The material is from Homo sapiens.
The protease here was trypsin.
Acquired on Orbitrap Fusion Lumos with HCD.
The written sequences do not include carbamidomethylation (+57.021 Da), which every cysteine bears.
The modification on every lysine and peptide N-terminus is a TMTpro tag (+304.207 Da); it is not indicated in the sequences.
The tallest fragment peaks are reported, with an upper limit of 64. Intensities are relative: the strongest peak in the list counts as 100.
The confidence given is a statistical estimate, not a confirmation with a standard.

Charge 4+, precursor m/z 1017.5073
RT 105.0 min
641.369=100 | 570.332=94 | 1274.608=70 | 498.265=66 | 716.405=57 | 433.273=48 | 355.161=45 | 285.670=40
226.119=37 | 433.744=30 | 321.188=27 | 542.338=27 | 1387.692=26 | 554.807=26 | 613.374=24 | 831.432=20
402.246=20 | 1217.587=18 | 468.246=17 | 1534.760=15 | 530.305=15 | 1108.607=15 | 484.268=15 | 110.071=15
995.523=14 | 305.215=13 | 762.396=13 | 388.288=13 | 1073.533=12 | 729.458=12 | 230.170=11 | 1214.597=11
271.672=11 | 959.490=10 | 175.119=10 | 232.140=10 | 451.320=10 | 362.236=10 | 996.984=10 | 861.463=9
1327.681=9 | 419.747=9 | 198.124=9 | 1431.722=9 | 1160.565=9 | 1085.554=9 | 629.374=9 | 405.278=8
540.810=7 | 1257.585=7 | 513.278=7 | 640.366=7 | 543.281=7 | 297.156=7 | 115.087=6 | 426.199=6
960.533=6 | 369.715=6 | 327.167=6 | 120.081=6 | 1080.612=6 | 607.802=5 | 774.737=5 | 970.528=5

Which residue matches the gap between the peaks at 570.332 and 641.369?
Peak-to-peak difference 71.037; matches alanine (A), residue mass 71.037.

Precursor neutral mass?
Result 4066.000 Da; calc: (m/z − 1.00728) × 4.

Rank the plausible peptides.
GAHAPQELPQAKGS(ph)DDELFLGGSNQDSVQGLGR
Probability correct: 99%

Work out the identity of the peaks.
ion	m/z
b4	641.369
b3	570.332
y13	1274.608
b7++	498.265
y7	716.405
b2	433.273
internal-PQE	355.161
b3++	285.670
internal-PQ	226.119
b6++	433.744
b4++	321.188
a3	542.338
y14	1387.692
b8++	554.807
a4	613.374
y8	831.432
y4	402.246
y12	1217.587
internal-PQEL	468.246
y15	1534.760
y5	530.305
b8	1108.607
imm H	110.071
b7	995.523
tag ion	305.215
y10	1073.533
internal-PQAK	729.458
y9	959.490
y1	175.119
y2	232.140
b1	362.236
internal-PQ-CO	198.124
y11	1160.565
y6	629.374
a2	405.278
y13-NH3	1257.585
y5-NH3	513.278
internal-APQ	297.156
internal-APQE	426.199
b5++	369.715
imm F	120.081
a8	1080.612

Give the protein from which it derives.
Hypermethylated in cancer 2 protein (HIC2, Q96JB3), residues 184 to 216.

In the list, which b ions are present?
b1, b2, b3, b4, b5, b6, b7 and b8.